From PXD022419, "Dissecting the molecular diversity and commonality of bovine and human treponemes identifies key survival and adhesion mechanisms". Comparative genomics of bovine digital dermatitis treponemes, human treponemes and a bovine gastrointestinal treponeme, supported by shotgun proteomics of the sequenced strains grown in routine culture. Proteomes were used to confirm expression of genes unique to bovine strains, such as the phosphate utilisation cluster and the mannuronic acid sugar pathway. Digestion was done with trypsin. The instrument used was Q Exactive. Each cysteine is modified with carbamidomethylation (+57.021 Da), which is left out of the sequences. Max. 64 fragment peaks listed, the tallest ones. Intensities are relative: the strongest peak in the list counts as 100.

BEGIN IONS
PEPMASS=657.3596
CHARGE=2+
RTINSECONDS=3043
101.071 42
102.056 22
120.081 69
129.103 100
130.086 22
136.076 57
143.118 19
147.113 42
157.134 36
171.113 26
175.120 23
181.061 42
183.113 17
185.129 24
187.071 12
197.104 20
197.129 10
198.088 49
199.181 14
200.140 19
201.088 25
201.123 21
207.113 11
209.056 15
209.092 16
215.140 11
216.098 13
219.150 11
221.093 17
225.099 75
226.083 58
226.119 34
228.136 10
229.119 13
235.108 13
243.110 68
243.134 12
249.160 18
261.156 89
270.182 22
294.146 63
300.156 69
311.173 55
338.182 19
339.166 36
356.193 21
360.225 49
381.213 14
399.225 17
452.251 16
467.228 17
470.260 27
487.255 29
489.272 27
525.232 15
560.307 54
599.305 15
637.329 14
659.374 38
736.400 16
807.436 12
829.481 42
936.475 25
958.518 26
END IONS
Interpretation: QNIEGLVAEVNK (prob. 99%)
Formula: C56H96N16O20
Calculated mass: 1312.6987 Da
Precursor error: +4.5 ppm
Share of listed intensity explained: 62%
Backbone bonds with an ion: 9 of 11
Precursor neutral mass: 1312.705 Da
Matched peaks: 129.103 (y1-H2O); 261.156 (y2); 225.099 (b2-H2O); 300.156 (int. IEG); 243.110 (b2); 226.083 (b2-NH3); 560.307 (y5); 360.225 (y3); 147.113 (y1); 829.481 (y8); 101.071 (a1); 659.374 (y6); 339.166 (b3-NH3); 489.272 (y4); 958.518 (y9); 171.113 (int. GL); 936.475 (b9-H2O); 201.088 (int. AE); 130.086 (y1-NH3); 270.182 (int. GLV); 102.056 (imm E); 356.193 (b3); 201.123 (int. EV-CO); 143.118 (int. GL-CO); 338.182 (b3-H2O); 200.140 (int. NI-CO); 467.228 (b4-H2O); 399.225 (int. EGLV); 736.400 (b7-H2O); 525.232 (b5-NH3); 637.329 (b6-H2O); 229.119 (int. EV); 807.436 (b8-H2O); 187.071 (int. EG); 243.134 (int. IE); 215.140 (int. IE-CO); 228.136 (int. NI)